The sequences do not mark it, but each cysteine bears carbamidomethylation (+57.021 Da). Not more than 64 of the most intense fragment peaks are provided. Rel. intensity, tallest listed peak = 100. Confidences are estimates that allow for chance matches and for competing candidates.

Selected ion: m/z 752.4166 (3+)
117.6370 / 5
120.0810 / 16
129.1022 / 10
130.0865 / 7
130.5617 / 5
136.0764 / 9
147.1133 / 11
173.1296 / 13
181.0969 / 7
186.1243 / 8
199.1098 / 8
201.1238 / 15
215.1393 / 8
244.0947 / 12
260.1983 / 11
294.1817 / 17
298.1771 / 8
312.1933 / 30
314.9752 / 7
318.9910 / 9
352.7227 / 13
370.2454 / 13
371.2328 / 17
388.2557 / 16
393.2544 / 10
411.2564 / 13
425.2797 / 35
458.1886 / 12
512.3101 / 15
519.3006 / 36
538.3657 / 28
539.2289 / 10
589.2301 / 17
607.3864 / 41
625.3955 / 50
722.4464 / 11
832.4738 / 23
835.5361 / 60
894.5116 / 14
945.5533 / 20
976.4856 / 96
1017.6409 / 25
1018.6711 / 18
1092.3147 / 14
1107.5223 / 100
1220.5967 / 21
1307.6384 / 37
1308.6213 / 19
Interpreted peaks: y1 +K (147.1133), y2 +L (260.1983), y3 +Q (388.2557), y4 +M (519.3006), y8 (976.4856), y9 +M (1107.5223), y10 +L (1220.5967), y11 +S (1307.6384), b2 +PT (199.1098), b3 +L (312.1933), b4 +I (425.2797), b5 +I (538.3657), b6 +S (625.3955), b7 +P (722.4464), b8 +L (835.5361), y1-18 (129.1022), y1-17 (130.0865), y3-18 (370.2454), y3-17 (371.2328), b2-18 (181.0969), b3-18 (294.1817), b6-18 (607.3864), b10-18 (1017.6409), internal-IS-28 (173.1296), internal-IS (201.1238), internal-TL (215.1393), internal-DQ (244.0947), internal-ISP (298.1771), internal-DDQV (458.1886)
Putative peptide: PTLIISPLISLMDDQVMQLK - 99%
Molecular formula: C101H175N23O30S2
Cleavages seen: 15 of 19
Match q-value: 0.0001
Order not fixed by the main ion series: P1-T2, D13-V16

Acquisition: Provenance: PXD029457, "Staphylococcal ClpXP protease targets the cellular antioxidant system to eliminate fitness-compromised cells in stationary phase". Sample source (organism): Staphylococcus aureus. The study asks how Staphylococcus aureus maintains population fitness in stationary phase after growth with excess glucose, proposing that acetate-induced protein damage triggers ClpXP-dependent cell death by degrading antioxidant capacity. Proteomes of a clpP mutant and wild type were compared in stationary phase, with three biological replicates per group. The proteins underwent trypsin digestion. MS/MS acquired on Orbitrap Fusion Lumos.